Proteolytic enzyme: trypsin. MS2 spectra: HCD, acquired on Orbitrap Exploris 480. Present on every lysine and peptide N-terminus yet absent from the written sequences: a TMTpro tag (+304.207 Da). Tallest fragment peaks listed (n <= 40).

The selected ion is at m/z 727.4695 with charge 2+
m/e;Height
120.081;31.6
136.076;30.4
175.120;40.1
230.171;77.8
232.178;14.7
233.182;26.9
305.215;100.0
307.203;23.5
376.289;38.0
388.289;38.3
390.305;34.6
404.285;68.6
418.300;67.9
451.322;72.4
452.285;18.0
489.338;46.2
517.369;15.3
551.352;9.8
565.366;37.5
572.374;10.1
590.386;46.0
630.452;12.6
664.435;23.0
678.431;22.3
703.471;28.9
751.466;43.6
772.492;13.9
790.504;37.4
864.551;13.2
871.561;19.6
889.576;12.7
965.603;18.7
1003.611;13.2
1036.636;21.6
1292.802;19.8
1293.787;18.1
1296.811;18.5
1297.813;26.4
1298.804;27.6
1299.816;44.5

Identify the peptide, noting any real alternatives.
  LATISVNK (99%)

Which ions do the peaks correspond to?
- tag ion, 305.215
- a(1), 390.305
- b(1), 418.300
- y(1), 451.322
- b(2), 489.338
- y(2), 565.366
- b(3)-18, 572.374
- b(3), 590.386
- y(3), 664.435
- b(4), 703.471
- y(4), 751.466
- b(5)-18, 772.492
- b(5), 790.504
- y(5), 864.551
- b(6)-18, 871.561
- b(6), 889.576
- y(6), 965.603
- b(7), 1003.611
- y(7), 1036.636